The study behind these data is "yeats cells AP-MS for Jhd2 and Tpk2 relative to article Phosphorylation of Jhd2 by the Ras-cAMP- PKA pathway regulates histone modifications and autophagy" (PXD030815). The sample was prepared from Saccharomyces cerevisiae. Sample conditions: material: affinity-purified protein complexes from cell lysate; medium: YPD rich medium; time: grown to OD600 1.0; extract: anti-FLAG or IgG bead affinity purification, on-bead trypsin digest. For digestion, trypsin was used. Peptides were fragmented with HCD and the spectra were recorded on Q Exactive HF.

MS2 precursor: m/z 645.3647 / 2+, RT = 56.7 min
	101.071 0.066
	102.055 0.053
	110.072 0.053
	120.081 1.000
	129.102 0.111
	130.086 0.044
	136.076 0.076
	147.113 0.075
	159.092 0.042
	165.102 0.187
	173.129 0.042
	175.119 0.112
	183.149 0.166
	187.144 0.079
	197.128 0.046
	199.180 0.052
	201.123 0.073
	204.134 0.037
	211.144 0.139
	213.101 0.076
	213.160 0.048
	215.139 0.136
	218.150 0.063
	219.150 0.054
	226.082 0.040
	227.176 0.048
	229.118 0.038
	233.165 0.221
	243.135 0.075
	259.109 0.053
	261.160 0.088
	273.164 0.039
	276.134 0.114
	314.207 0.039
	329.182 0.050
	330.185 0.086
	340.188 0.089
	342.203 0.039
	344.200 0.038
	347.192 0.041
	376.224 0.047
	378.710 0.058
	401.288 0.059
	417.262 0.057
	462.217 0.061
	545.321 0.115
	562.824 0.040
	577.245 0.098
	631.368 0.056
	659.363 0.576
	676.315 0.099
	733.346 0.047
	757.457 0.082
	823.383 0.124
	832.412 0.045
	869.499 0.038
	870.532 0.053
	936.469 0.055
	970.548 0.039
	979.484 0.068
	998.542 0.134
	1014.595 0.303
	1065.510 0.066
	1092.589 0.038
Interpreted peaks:
y1 +R	175.119
y3 +LL	401.288
y6 +IQD	757.457
y9 +GSL	1014.595
b2 +FQ	276.134
y10-H2O^2+	562.824
b2-NH3	259.109
internal SLI	314.207
internal DLL	342.203
imm Q	101.071
imm F	120.081
Best match: FQGSLIQDLLR
Certainty: 0.98
Mods: none
Formula: C58H96N16O17
Calculated monoisotopic mass: 1288.7139 Da
Precursor mass error: +0.7 ppm
Cleavages seen: 4 of 10
Protein: NADPH-dependent aldose reductase GRE3 (GRE3, P38715)
Position in protein: 172-182
Measured neutral mass: 1288.715 Da
Residues whose order the peaks leave open: F1-Q2, G3-L5, I6-D8